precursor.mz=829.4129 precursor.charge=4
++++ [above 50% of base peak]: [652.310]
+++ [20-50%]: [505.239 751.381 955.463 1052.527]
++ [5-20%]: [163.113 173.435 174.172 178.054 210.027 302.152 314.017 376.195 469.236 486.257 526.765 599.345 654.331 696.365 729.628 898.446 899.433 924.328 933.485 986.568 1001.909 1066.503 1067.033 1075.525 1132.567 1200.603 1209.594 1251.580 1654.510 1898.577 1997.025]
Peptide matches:
  EGEIAIHNSDGQQATILKEDLPGFVFESNR	0.90
PTMs: none; Monoisotopic mass: 3313.6215 Da; Bonds covered: 9 of 29; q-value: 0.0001; Species: Homo sapiens; Order not shown by the fragments: E1-Q12, Q13-D20, S28-R30
Fragment assignments:
652.310  y5
1052.527  y9
751.381  y6
505.239  y4
955.463  y8
526.765  y9(2+)
1075.525  b20(2+)
898.446  y7
1067.033  b20-NH3(2+)
1066.503  b20-H2O(2+)
1251.580  b12
1200.603  b23-NH3(2+)
376.195  y3
486.257  int(LKED)
302.152  int(PGF)
469.236  y8-H2O(2+)

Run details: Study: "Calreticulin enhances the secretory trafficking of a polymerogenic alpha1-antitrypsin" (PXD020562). The sample was sourced from Homo sapiens. The sample: strain: Huh7.5; material: hepatoma cells; treatment: transfected with eYFP-ATZ; extract: GFP-Trap pull-down of eYFP-ATZ. Proteins were digested with trypsin. The method of fragmentation was HCD.